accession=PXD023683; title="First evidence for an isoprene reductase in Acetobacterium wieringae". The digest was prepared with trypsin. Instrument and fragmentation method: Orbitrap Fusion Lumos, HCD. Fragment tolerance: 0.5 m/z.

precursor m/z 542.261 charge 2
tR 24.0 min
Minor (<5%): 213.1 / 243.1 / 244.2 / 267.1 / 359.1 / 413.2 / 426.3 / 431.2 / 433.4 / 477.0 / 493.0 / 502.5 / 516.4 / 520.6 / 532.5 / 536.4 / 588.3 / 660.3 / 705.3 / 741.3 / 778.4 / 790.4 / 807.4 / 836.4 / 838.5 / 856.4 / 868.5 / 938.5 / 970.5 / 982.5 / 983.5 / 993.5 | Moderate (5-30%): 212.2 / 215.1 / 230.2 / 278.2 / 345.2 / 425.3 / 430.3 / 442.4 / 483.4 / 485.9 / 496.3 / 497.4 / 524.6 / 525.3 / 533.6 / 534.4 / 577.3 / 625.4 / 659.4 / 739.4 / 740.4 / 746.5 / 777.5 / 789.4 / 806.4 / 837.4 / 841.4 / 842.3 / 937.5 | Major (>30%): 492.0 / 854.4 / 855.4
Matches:
- TKDNEAFMK | secure
Modifications: none
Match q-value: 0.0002
Measured neutral mass: 1082.507 Da
Order not shown by the fragments: none
Annotation:
854.4	y7
855.4	y7 13C
492.0	y8²⁺
533.6	parent-H2O²⁺
739.4	y6
442.4	b4-NH3
425.3	y3
496.3	y4
278.2	y2
230.2	b2
806.4	b7
789.4	b7-NH3
837.4	y7-NH3
345.2	b3
625.4	y5
937.5	b8
659.4	b6
212.2	b2-H2O
982.5	y8
588.3	b5
807.4	b7 13C
836.4	y7-H2O
838.5	y7-NH3 13C
790.4	b7-NH3 13C
426.3	y3 13C
938.5	b8 13C